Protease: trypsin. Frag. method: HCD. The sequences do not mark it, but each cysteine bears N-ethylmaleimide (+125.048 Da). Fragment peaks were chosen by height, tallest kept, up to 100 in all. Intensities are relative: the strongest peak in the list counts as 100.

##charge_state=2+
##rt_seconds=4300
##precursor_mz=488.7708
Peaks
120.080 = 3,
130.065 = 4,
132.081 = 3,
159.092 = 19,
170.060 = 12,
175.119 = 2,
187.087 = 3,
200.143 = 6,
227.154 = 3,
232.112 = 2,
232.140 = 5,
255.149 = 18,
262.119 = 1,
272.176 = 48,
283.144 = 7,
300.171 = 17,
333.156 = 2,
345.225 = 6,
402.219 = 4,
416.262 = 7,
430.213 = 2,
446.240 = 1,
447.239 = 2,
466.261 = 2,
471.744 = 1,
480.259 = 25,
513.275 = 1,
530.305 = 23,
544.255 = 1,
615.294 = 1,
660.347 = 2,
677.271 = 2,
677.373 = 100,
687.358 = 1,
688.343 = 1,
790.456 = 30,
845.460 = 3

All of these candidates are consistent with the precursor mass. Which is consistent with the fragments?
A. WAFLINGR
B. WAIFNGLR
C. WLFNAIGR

Option C: WLFNAIGR.

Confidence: very strong, 99%
Assigned peaks: {"120.08": "imm. F", "159.09": "imm. W", "175.12": "y1", "232.14": "y2", "262.12": "internal FN", "272.18": "a2", "300.17": "b2", "333.16": "internal FNA", "345.23": "y3", "416.26": "y4", "446.24": "internal LFNA", "447.24": "b3", "480.26": "p-NH3(2+)", "513.28": "y5-NH3", "530.31": "y5", "544.26": "b4-NH3", "615.29": "b5-NH3", "660.35": "y6-NH3", "677.37": "y6", "790.46": "y7"}